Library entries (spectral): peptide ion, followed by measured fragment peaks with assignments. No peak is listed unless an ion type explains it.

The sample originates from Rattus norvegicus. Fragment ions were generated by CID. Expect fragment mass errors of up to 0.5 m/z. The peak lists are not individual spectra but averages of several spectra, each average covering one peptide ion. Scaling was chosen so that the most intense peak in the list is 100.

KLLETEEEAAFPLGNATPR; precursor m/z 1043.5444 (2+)
825.50	100 y8
1261.60	64 b11
972.50	56 y9 or b8
1114.60	47 y11
826.50	31 y8 13C
1262.50	26 b11 13C
1025.60	23 y10-18 or b9-18
1115.60	20 y11 13C
1243.60	16 y12
1372.70	10 y13
1602.70	8 y15
615.40	8 y6
1603.70	7 y15 13C
843.40	5 b7
1471.70	5 b13
1501.70	5 y14
807.40	5 y8-18
1015.50	4 a9
1472.60	4 b13 13C
1373.60	4 y13 13C
1502.70	4 y14 13C
714.50	4 b6
1731.90	4 y16
844.50	3 b7 13C
Confidence: 99%

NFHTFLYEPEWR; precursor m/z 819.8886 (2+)
689.40	100 y10^2+
587.40	86 y4
879.40	72 y6
810.90	56 parent-18^2+
716.40	50 y5
1139.50	48 y8
992.50	47 y7
1052.50	47 b8
1240.50	42 y9
361.30	40 y2
760.40	37 b6
1140.60	33 y8 13C
923.40	25 b7
880.50	24 y6 13C
1053.50	23 b8 13C
993.50	22 y7 13C
588.40	21 y4 13C
761.40	20 b6 13C
742.40	19 b6-18
1241.70	19 y9 13C
717.40	17 y5 13C
1278.60	15 b10
647.30	15 b5
924.40	13 b7 13C
Confidence: 99%